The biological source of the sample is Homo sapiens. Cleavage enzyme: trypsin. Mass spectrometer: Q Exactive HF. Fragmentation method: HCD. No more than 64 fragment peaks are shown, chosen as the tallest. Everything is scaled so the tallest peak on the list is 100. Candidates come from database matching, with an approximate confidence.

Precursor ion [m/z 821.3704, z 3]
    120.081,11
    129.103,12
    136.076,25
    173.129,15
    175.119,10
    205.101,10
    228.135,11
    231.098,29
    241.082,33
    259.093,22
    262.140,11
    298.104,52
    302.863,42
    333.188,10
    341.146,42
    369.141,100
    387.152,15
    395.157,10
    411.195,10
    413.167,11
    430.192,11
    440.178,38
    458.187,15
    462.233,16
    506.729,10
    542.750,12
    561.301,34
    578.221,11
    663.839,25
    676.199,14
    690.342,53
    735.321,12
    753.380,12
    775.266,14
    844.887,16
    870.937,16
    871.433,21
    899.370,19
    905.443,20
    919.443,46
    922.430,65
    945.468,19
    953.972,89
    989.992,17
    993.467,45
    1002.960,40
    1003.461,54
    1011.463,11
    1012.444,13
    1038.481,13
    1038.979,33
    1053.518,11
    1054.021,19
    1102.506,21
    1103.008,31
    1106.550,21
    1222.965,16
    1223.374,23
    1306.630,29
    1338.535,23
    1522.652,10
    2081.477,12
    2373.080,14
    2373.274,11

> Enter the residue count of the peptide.
Peptide length = 23 residues.

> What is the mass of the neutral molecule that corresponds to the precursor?
The calculation (m/z − 1.00728) × 3 returns 2461.089 Da.

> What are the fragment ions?
- 175.12: y1
- 231.10: a2
- 241.08: b2-18
- 259.09: b2
- 298.10: b3-18
- 333.19: y3
- 369.14: b4-18
- 387.15: b4
- 411.20: y7^2
- 430.19: a5
- 440.18: b5-18
- 458.19: b5
- 462.23: y4
- 561.30: y5
- 690.34: y6
- 735.32: b14^2
- 870.94: y16^2
- 871.43: y16^2+i
- 905.44: y17-98^2
- 922.43: y8
- 953.97: y18-98^2
- 993.47: y9
- 1002.96: y18^2
- 1003.46: y18^2+i
- 1038.48: y19^2
- 1053.52: y21-98^2
- 1054.02: y21-98^2+i
- 1102.51: y21^2
- 1103.01: y21^2+i
- 1106.55: y10
- 1306.63: y12
- 1338.54: b13-18
- 1522.65: b15-18

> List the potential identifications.
EEGAAPS[Phospho]PTHVAELATMEVESAR
Confidence in the match: 98%
Alternative assignments: none found

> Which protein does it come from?
Sorting nexin-15 (SNX15, Q9NRS6), residues 221 to 243.

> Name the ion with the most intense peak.
m/z 369.141 is b4-18: the first 4 residues (EEGA), charge 1+ after loss of water.